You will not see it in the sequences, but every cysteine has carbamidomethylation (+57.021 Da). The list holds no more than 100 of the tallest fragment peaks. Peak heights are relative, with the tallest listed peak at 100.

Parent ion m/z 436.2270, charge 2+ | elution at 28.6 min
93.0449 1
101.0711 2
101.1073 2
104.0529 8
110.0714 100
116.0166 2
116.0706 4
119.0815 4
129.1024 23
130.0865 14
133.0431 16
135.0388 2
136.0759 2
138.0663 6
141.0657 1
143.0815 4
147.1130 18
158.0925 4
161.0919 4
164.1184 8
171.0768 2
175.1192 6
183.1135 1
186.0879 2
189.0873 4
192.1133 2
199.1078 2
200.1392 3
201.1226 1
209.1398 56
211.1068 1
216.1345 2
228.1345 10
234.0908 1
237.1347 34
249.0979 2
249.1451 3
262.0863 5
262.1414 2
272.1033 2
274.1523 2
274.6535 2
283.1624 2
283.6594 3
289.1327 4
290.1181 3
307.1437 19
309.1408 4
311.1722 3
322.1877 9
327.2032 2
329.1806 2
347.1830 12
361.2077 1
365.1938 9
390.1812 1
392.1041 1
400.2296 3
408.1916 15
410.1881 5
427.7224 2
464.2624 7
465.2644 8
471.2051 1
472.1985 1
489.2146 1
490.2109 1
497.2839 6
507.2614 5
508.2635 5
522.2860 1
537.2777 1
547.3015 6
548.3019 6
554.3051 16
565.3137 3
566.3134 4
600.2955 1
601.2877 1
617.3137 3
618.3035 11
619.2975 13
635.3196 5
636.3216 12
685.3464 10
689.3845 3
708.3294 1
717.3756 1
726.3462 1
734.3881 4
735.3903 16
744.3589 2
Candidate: HVQVTCK
Confidence: very strong
Also possible: -
Elemental formula: C36H62N12O11S | Precursor mass error: +1.5 ppm | Matched intensity: 63% | Bond coverage: 6 of 6 | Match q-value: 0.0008 | Precursor neutral mass: 870.439 Da
Identified fragments:
- 101.0711: imm Q
- 101.1073: imm K
- 110.0714: imm H
- 129.1024: y1-H2O
- 130.0865: y1-NH3
- 133.0431: imm C(cam)
- 147.1130: y1
- 183.1135: VT-H2O internal
- 200.1392: VQ-CO internal
- 201.1226: VT internal
- 209.1398: a2
- 228.1345: VQ internal
- 234.0908: TC-CO internal
- 237.1347: b2
- 262.0863: TC internal
- 274.1523: b5-H2O(2+)
- 283.1624: b5(2+)
- 289.1327: y2-H2O
- 290.1181: y2-NH3
- 307.1437: y2
- 311.1722: QVT-H2O internal
- 327.2032: VQV internal
- 329.1806: QVT internal
- 347.1830: b3-H2O
- 365.1938: b3
- 390.1812: y3-H2O
- 408.1916: y3
- 464.2624: b4
- 489.2146: QVTC internal
- 507.2614: y4
- 547.3015: b5-H2O
- 565.3137: b5
- 617.3137: y5-H2O
- 635.3196: y5
- 734.3881: y6

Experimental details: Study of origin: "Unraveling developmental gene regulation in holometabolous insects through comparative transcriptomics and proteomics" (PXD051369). Source organism: Bombyx mori. Recorded for this sample: material: whole animal; time: egg, freshly laid (white); stage: egg. The digestion used trypsin. Peptides were fragmented with HCD and the spectra were recorded on Orbitrap Exploris 480.